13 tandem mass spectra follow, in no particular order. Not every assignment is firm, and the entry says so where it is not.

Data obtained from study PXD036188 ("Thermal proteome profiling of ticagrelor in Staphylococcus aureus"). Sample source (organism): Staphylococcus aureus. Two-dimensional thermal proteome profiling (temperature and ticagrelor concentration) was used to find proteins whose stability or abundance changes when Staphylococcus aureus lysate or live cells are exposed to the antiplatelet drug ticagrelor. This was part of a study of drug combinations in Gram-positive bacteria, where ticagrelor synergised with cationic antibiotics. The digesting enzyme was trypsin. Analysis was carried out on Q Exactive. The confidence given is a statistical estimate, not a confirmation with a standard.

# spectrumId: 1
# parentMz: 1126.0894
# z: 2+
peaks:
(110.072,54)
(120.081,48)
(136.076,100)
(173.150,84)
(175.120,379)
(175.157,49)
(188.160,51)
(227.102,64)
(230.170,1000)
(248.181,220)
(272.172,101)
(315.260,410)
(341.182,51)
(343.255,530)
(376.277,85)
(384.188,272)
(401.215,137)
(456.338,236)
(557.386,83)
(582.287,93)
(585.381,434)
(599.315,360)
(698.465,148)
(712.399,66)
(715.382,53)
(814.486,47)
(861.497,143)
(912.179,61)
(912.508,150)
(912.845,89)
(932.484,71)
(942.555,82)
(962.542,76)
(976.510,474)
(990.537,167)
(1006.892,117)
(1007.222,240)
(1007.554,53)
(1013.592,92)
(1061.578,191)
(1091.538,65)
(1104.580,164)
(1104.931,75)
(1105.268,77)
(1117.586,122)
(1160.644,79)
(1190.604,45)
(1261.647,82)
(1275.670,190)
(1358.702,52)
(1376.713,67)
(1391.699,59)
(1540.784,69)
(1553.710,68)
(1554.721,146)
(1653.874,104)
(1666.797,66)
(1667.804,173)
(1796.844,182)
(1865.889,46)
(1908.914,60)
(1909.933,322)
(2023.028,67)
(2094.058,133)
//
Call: (tmt)-ILELM(diox)EAVDTYIPTPER (90%)
Modified residues: a TMT 6/10/11-plex tag on the N-terminus and dioxidation on M5 | Error: -0.6 ppm | Explained intensity: 65% | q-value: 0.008 | Protein match: Elongation factor Tu (tuf, P64028)
Fragment annotation: 136.076 imm(Y), 175.120 y(1), 227.102 int PE, 230.170 whole tag, 315.260 a(1), 343.255 b(1), 384.188 y(3)-NH3, 401.215 y(3), 456.338 b(2), 557.386 a(3), 582.287 y(5)-NH3, 585.381 b(3), 599.315 y(5), 698.465 b(4), 712.399 y(6), 861.497 b(5), 962.542 a(6), 976.510 y(8), 990.537 b(6), 1061.578 b(7), 1091.538 y(9), 1117.586 prec-NH3++, 1160.644 b(8), 1190.604 y(10), 1261.647 y(11), 1275.670 b(9), 1358.702 b(10)-H2O, 1376.713 b(10), 1553.710 y(13), 1666.797 y(14), 1908.914 y(16)

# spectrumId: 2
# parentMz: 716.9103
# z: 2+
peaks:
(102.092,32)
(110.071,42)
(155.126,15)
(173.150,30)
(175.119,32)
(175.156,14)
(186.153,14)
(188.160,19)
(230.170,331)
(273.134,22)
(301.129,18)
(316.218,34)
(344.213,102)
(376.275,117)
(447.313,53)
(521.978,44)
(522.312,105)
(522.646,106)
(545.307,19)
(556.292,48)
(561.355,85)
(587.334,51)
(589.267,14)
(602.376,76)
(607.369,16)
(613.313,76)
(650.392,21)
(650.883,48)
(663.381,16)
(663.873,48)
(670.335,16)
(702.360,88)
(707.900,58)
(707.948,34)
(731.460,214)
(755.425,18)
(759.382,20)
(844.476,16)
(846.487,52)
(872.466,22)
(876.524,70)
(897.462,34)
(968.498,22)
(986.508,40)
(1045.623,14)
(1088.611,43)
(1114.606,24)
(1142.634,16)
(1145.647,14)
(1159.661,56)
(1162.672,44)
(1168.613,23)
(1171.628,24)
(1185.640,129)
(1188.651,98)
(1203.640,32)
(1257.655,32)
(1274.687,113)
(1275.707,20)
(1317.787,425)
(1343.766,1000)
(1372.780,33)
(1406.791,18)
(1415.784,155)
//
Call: unidentified

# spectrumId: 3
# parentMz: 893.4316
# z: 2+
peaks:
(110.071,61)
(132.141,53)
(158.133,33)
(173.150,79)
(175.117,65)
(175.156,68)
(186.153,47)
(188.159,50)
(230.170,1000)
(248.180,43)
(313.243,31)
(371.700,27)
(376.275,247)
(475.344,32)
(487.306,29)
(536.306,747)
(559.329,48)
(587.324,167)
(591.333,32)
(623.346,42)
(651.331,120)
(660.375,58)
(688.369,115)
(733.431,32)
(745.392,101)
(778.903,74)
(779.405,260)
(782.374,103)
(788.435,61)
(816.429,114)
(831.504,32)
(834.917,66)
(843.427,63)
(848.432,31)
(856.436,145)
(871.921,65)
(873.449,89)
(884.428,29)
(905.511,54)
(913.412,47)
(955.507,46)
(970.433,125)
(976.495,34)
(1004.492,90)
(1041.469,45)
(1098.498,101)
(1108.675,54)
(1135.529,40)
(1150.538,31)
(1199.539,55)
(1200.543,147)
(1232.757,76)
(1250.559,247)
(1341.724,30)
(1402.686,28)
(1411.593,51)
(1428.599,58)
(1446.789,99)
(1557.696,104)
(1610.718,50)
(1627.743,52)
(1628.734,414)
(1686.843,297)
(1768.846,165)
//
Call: (tmt)-EK(succ)TGAGMMDC(cam)K(tmt) (90%)
Modified residues: a TMT 6/10/11-plex tag on the N-terminus, succinylation on K2, carbamidomethylation on C10 and a TMT 6/10/11-plex tag on K11 | Error: -1.5 ppm | Explained intensity: 54% | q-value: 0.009
Fragment annotation: 230.170 whole tag, 376.275 y(1), 536.306 y(2), 559.329 a(2), 587.324 b(2), 651.331 y(3), 660.375 a(3), 688.369 b(3), 745.392 b(4), 782.374 y(4), 788.435 a(5), 816.429 b(5), 873.449 b(6), 884.428 prec-H2O++, 913.412 y(5), 970.433 y(6), 976.495 a(7), 1004.492 b(7), 1041.469 y(7), 1098.498 y(8), 1135.529 b(8), 1199.539 y(9), 1250.559 b(9)

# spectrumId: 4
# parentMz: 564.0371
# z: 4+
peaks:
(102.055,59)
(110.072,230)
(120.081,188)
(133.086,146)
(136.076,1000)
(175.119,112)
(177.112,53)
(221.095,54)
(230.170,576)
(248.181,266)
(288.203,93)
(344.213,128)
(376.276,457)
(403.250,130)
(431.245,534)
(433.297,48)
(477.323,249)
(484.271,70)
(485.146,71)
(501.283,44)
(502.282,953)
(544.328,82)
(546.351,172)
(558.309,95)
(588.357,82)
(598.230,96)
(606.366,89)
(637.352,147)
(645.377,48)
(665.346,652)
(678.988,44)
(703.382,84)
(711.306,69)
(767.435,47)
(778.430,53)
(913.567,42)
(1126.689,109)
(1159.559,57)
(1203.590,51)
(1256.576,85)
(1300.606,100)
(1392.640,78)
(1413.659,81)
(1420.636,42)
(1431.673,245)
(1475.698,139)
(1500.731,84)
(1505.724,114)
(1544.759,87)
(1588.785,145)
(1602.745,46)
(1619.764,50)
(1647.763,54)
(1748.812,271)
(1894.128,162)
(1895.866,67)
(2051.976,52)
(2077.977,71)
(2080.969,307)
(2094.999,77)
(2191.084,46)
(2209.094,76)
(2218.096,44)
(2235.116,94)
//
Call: no peptide assigned

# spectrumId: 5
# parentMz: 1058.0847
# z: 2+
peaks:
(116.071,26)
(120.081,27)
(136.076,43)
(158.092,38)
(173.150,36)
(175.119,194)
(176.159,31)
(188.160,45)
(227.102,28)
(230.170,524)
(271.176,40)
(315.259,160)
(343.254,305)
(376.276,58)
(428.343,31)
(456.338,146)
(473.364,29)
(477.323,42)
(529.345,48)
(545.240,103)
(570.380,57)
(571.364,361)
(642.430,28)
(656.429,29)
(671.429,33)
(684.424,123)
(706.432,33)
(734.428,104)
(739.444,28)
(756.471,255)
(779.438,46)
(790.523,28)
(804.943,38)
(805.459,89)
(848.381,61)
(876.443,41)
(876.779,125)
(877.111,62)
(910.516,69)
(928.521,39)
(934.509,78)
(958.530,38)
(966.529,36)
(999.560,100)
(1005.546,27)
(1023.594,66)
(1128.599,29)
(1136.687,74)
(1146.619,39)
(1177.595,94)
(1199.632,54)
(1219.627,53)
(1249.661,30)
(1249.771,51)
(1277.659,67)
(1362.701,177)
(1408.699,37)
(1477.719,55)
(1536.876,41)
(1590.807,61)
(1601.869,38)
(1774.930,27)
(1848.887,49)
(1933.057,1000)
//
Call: (tmt)-GESTEDYTLVSLLTK(tmt) picked at isotope +1 (45%)
Fragment annotation: 136.076 imm(Y), 230.170 whole tag, 376.276 y(1), 477.323 y(2), 790.523 y(5), 848.381 b(6), 1249.771 y(9)-NH3

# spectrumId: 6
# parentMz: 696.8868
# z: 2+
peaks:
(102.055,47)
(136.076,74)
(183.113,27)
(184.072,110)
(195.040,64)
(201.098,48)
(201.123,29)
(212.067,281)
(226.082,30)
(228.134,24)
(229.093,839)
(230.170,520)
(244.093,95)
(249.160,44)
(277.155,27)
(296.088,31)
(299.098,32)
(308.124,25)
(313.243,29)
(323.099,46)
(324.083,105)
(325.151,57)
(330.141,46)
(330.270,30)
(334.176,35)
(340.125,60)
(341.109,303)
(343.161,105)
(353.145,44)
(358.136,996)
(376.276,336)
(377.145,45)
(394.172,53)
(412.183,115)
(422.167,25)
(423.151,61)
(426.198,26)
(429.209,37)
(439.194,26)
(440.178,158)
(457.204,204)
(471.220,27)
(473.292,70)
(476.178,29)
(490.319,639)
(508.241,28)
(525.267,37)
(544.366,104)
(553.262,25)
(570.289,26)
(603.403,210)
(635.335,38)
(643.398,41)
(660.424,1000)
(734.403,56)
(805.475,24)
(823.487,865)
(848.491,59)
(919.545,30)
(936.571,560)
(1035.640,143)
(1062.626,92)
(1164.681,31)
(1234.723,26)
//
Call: NNEVLYGINK(tmt) (99%)
Modified residues: a TMT 6/10/11-plex tag on K10 | Error: -1.5 ppm | Explained intensity: 85% | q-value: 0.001 | Protein match: Uncharacterized protein SAV1921 (SAV1921, Q99SW6)
Fragment annotation: 102.055 imm(E), 136.076 imm(Y), 201.098 a(2), 212.067 b(2)-NH3, 226.082 int NE-H2O, 228.134 int IN, 229.093 b(2), 230.170 whole tag, 244.093 int NE, 249.160 int LY-CO, 277.155 int LY, 325.151 int NEV-H2O, 330.141 a(3), 334.176 int LYG, 340.125 b(3)-H2O, 341.109 b(3)-NH3, 343.161 int NEV, 358.136 b(3), 376.276 y(1), 429.209 a(4), 439.194 b(4)-H2O, 440.178 b(4)-NH3, 457.204 b(4), 473.292 y(2)-NH3, 490.319 y(2), 553.262 b(5)-NH3, 570.289 b(5), 603.403 y(3), 643.398 y(4)-NH3, 660.424 y(4), 823.487 y(5), 919.545 y(6)-NH3, 936.571 y(6), 1035.640 y(7), 1164.681 y(8)

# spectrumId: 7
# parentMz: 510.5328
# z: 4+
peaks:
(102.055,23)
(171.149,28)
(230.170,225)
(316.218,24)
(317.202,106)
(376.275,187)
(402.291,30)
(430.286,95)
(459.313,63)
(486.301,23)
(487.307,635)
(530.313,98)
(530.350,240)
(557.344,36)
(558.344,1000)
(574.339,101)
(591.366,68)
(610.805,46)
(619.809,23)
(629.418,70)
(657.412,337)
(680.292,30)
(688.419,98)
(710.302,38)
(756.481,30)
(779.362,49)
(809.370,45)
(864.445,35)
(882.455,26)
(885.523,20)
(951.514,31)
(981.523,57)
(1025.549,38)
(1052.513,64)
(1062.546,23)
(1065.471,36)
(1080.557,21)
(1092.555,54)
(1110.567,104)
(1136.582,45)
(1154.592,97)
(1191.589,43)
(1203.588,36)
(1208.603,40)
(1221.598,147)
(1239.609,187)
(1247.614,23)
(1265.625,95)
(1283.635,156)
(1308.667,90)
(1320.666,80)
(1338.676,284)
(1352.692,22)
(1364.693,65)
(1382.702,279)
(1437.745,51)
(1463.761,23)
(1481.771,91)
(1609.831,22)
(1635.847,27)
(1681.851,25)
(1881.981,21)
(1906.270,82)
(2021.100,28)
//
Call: (tmt)-SLGAVVEEVSLPNTK(tmt) plus a calcium ion in place of two protons (+37.947 Da), site not determined (90%)
Fragment annotation: 102.055 imm(E), 230.170 whole tag, 317.202 b(1), 376.275 y(1), 402.291 a(2), 430.286 b(2), 459.313 a(3), 487.307 b(3), 530.350 a(4), 558.344 b(4), 574.339 y(3)-NH3, 591.366 y(3), 629.418 a(5), 657.412 b(5), 688.419 y(4), 756.481 b(6), 885.523 b(7), 1052.513 b(8), 1136.582 y(8)-H2O, 1154.592 y(8), 1265.625 y(9)-H2O, 1283.635 y(9), 1364.693 y(10)-H2O, 1382.702 y(10), 1463.761 y(11)-H2O, 1481.771 y(11), 1609.831 y(13)

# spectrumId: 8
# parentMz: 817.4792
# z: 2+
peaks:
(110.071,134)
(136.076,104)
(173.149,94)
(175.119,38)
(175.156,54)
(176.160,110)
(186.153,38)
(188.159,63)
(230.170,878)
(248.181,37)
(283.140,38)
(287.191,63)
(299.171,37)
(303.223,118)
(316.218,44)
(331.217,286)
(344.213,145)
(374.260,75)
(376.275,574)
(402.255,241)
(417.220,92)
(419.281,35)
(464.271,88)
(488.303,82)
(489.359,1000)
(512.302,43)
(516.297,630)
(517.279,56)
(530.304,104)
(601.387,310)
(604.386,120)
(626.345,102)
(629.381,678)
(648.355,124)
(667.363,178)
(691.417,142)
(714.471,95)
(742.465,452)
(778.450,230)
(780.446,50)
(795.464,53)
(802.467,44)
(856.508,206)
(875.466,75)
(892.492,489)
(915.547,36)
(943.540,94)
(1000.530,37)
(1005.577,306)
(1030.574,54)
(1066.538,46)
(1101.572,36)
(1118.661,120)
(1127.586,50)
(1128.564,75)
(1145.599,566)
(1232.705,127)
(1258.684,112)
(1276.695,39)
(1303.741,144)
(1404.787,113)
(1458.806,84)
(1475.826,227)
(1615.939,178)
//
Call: (tmt)-TANLINSSDIK(tmt) (99%)
Modified residues: a TMT 6/10/11-plex tag on the N-terminus and a TMT 6/10/11-plex tag on K11 | Error: -0.8 ppm | Explained intensity: 76% | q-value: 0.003 | Protein match: Protein map (map, Q99QS1) | Specificity: one end was not made by the enzyme
Fragment annotation: 230.170 whole tag, 299.171 int ANL, 303.223 a(1), 331.217 b(1), 374.260 a(2), 376.275 y(1), 402.255 b(2), 488.303 a(3), 489.359 y(2), 516.297 b(3), 601.387 a(4), 604.386 y(3), 629.381 b(4), 691.417 y(4), 714.471 a(5), 742.465 b(5), 778.450 y(5), 856.508 b(6), 875.466 y(6)-NH3, 892.492 y(6), 915.547 a(7), 943.540 b(7), 1005.577 y(7), 1030.574 b(8), 1118.661 y(8), 1127.586 b(9)-H2O, 1128.564 b(9)-NH3, 1145.599 b(9), 1232.705 y(9), 1258.684 b(10), 1303.741 y(10)

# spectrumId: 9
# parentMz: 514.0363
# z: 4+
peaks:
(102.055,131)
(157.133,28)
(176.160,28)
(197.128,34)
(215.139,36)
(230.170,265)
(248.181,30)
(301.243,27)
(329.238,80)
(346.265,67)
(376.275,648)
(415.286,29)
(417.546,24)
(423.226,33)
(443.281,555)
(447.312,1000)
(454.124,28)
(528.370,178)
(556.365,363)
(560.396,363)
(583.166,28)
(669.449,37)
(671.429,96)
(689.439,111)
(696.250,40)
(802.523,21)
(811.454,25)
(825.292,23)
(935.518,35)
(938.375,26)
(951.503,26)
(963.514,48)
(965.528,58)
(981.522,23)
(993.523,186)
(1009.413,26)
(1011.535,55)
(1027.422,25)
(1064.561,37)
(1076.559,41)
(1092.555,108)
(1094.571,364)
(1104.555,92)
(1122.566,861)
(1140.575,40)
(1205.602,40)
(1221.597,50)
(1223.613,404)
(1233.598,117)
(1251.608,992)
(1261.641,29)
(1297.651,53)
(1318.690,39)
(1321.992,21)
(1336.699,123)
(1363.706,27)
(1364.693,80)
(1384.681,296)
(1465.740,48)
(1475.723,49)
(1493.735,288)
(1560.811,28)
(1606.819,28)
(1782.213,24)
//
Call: (tmt)-VNLLSAQEEIELAK(tmt) plus a calcium ion in place of two protons (+37.947 Da), site not determined (90%)
Protein match: RNA polymerase sigma factor SigA (sigA, P0A0I8)
Fragment annotation: 102.055 imm(E), 230.170 whole tag, 301.243 a(1), 329.238 b(1), 376.275 y(1), 415.286 a(2), 443.281 b(2), 447.312 y(2), 454.124 int SAQE(ca), 528.370 a(3), 556.365 b(3), 560.396 y(3), 669.449 b(4), 671.429 y(4)-H2O, 689.439 y(4), 802.523 y(5), 1094.571 a(8), 1104.555 b(8)-H2O, 1122.566 b(8), 1223.613 a(9), 1233.598 b(9)-H2O, 1251.608 b(9), 1297.651 y(9), 1336.699 a(10), 1364.693 b(10), 1384.681 y(10), 1465.740 a(11), 1475.723 b(11)-H2O, 1493.735 b(11), 1606.819 b(12)

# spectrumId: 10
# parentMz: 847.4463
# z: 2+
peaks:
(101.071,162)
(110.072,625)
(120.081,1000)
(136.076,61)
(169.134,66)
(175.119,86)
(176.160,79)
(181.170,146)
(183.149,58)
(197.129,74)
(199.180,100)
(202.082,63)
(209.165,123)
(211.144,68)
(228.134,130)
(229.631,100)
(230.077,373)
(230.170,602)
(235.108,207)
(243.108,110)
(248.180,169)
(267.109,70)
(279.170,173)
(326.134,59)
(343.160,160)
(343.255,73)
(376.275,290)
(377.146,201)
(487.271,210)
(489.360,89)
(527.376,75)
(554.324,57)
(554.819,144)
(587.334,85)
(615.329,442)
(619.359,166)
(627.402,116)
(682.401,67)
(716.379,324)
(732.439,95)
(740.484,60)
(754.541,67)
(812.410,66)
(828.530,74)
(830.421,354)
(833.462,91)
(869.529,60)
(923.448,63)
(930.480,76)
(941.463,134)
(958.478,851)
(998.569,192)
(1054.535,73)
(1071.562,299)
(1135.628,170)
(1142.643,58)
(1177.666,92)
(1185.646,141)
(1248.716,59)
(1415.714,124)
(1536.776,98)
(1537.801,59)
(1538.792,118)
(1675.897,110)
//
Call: (tmt)-EQQTNQLINDFL picked at isotope +2 (99%)
Modified residues: a TMT 6/10/11-plex tag on the N-terminus | Explained intensity: 47% | Protein match: Probable tRNA sulfurtransferase (thiI, Q931P5)
Fragment annotation: 101.071 imm(Q), 120.081 imm(F), 230.170 whole tag, 279.170 y(2), 343.160 int IND, 377.146 int NDF, 487.271 b(2), 587.334 a(3), 615.329 b(3), 716.379 b(4), 812.410 b(5)-H2O, 830.421 b(5), 930.480 a(6), 958.478 b(6), 1054.535 b(7)-NH3, 1071.562 b(7)

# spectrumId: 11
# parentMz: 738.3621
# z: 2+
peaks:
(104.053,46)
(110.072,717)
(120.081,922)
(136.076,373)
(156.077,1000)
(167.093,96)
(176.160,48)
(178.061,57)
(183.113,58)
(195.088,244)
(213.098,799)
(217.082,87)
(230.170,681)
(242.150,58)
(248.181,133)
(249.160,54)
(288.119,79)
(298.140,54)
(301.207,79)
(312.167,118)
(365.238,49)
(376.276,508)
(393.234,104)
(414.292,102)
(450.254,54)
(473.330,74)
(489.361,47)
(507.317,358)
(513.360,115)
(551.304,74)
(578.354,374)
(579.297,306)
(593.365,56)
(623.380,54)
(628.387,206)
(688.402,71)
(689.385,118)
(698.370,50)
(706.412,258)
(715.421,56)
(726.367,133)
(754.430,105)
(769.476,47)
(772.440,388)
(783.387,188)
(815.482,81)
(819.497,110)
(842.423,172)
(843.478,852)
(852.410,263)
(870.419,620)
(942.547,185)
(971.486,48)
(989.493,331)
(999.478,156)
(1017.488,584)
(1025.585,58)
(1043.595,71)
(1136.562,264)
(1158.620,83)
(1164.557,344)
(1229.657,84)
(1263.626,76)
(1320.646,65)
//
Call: (tmt)-YGEFGSFFVGH (99%)
Modified residues: a TMT 6/10/11-plex tag on the N-terminus | Error: +0.8 ppm | Explained intensity: 62% | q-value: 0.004 | Protein match: Coproheme decarboxylase (chdC, Q99W24) | Specificity: one end was not made by the enzyme
Fragment annotation: 110.072 imm(H), 120.081 imm(F), 136.076 imm(Y), 156.077 y(1), 195.088 y(2)-H2O, 213.098 y(2), 230.170 whole tag, 312.167 y(3), 365.238 a(1), 393.234 b(1), 450.254 b(2), 551.304 a(3), 579.297 b(3), 698.370 a(4), 726.367 b(4), 783.387 b(5), 842.423 a(6), 852.410 b(6)-H2O, 870.419 b(6), 989.493 a(7), 999.478 b(7)-H2O, 1017.488 b(7), 1136.562 a(8), 1164.557 b(8), 1263.626 b(9), 1320.646 b(10)

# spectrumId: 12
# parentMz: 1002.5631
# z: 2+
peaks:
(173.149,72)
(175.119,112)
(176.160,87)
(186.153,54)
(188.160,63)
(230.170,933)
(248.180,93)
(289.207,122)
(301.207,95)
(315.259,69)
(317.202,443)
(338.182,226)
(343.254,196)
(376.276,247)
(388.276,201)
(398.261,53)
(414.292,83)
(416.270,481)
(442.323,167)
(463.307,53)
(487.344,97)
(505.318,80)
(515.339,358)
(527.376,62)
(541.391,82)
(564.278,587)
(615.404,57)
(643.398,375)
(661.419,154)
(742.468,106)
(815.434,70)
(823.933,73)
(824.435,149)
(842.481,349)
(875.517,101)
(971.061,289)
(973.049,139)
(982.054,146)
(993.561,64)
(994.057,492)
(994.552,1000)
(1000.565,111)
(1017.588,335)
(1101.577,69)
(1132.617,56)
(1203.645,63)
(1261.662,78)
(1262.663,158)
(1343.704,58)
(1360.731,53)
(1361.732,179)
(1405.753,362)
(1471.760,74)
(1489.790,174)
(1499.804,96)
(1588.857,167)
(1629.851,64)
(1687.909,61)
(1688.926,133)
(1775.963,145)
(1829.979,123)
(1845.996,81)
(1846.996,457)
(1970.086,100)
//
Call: (tmt)-SVVQVEDNIEREK(tmt) picked at isotope +1 (99%)
Modified residues: a TMT 6/10/11-plex tag on the N-terminus and a TMT 6/10/11-plex tag on K13 | Explained intensity: 40% | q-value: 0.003 | Protein match: Protein translocase subunit SecA 1 (secA1, Q99VM2)
Fragment annotation: 230.170 whole tag, 289.207 a(1), 317.202 b(1), 376.276 y(1), 388.276 a(2), 398.261 b(2)-H2O, 416.270 b(2), 487.344 a(3), 505.318 y(2), 515.339 b(3), 615.404 a(4), 643.398 b(4), 661.419 y(3), 742.468 b(5), 1000.565 y(6)-NH3, 1017.588 y(6), 1132.617 y(7), 1261.662 y(8), 1262.663 y(8) iso1, 1343.704 y(9)-NH3, 1360.731 y(9), 1361.732 y(9) iso1, 1471.760 y(10)-NH3

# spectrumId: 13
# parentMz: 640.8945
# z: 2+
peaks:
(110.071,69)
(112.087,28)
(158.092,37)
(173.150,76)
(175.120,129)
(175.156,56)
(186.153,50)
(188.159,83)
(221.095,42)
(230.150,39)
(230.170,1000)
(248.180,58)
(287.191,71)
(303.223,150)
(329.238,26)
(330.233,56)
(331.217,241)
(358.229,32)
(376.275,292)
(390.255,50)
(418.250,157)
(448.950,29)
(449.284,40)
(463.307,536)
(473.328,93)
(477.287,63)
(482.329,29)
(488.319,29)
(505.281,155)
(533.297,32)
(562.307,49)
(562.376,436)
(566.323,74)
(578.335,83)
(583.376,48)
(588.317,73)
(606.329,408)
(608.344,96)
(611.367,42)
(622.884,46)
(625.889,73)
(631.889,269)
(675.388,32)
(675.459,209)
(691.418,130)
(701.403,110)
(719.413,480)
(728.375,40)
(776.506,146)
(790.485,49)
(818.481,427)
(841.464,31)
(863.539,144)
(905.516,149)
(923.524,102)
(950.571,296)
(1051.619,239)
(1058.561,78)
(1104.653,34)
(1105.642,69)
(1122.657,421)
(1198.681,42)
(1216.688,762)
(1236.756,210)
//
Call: (tmt)-TSSTIVSK(tmt) (99%)
Modified residues: a TMT 6/10/11-plex tag on the N-terminus and a TMT 6/10/11-plex tag on K8 | Error: -0.7 ppm | Explained intensity: 63% | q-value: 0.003 | Protein match: Iron-sulfur cluster assembly SufBD family protein SAV0846 (SAV0846, Q99VF9) | Specificity: one end was not made by the enzyme
Fragment annotation: 230.170 whole tag, 303.223 a(1), 331.217 b(1), 376.275 y(1), 390.255 a(2), 418.250 b(2), 463.307 y(2), 477.287 a(3), 505.281 b(3), 562.376 y(3), 578.335 a(4), 588.317 b(4)-H2O, 606.329 b(4), 631.889 prec-H2O++, 675.459 y(4), 691.418 a(5), 701.403 b(5)-H2O, 719.413 b(5), 776.506 y(5), 790.485 a(6), 818.481 b(6), 863.539 y(6), 905.516 b(7), 950.571 y(7)